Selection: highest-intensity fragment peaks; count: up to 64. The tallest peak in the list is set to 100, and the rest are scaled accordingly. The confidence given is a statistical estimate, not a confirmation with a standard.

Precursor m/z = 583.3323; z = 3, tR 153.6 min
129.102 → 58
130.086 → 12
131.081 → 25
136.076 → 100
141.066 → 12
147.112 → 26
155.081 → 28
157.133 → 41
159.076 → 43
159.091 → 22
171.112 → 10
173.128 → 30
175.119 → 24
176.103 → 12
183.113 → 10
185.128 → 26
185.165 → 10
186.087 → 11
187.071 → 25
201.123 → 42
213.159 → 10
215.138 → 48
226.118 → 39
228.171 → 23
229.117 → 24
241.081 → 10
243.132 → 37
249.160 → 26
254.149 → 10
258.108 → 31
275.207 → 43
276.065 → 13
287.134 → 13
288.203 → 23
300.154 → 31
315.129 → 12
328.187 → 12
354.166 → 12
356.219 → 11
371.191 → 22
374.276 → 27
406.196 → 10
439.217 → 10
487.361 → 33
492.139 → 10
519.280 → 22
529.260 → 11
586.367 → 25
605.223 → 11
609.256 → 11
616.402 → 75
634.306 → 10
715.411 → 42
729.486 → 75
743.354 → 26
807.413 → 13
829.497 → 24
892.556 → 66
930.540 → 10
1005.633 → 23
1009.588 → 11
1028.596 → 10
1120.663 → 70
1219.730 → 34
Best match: TGQELVDLYIELVKK 99%
Modifications: none
Molecular formula: C80H134N18O25
Calculated monoisotopic mass: 1746.9768 Da
Share of listed intensity explained: 65%
Bonds covered: 12 of 14
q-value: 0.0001
Protein: Enolase (ENO, A0A509AQ68)
Position in protein: 283-297
Species: Plasmodium berghei
Ion assignments: 147.112 y1; 275.207 y2; 374.276 y3; 487.361 y4; 616.402 y5; 729.486 y6; 892.556 y7; 1005.633 y8; 1120.663 y9; 1219.730 y10; 159.076 b2; 287.134 b3; 529.260 b5; 743.354 b7; 129.102 y1-18; 130.086 y1-17; 141.066 b2-18; 131.081 a2; 185.165 internal LV-28; 186.087 internal GQ; 201.123 internal DL-28; 213.159 internal LV; 215.138 internal EL-28; 228.171 internal VK; 229.117 internal DL; 243.132 internal EL; 258.108 internal QE; 315.129 internal GQE; 328.187 internal LVD; 356.219 internal IEL; 371.191 internal QEL; 406.196 internal YIE; 519.280 internal LYIE; 136.076 immonium Y

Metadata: The proteins underwent trypsin digestion. The instrument used was Q Exactive Plus.